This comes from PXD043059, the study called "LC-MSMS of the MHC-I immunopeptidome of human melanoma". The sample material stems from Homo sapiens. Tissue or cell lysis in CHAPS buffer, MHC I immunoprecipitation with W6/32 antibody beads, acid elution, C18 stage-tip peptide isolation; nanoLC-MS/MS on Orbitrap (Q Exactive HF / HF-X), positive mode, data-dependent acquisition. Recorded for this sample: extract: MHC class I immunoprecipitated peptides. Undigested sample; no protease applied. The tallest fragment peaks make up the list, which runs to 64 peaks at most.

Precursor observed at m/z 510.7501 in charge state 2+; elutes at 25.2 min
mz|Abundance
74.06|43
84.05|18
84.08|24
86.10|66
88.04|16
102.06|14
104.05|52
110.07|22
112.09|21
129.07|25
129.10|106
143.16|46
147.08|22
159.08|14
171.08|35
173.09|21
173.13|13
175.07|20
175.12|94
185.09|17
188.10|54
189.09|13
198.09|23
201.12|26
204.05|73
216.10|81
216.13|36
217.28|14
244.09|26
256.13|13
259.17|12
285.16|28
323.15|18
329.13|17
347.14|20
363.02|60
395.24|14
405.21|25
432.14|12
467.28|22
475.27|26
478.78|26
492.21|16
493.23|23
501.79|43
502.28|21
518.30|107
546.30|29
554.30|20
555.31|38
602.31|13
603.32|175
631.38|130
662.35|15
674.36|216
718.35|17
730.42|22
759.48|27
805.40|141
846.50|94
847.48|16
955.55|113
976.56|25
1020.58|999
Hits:
1. NTMAGASVNR (0.99)
Mods: none; Molecular formula: C39H69N15O15S; Share of listed intensity explained: 27%; Organism: Homo sapiens; Observed mass: 1019.486 Da
Peak assignments:
175.12  y1
475.27  y4
546.30  y5
603.32  y6
674.36  y7
805.40  y8
216.10  b2
347.14  b3
198.09  b2-18
329.13  b3-18
188.10  a2
74.06  imm T
104.05  imm M
112.09  imm R-17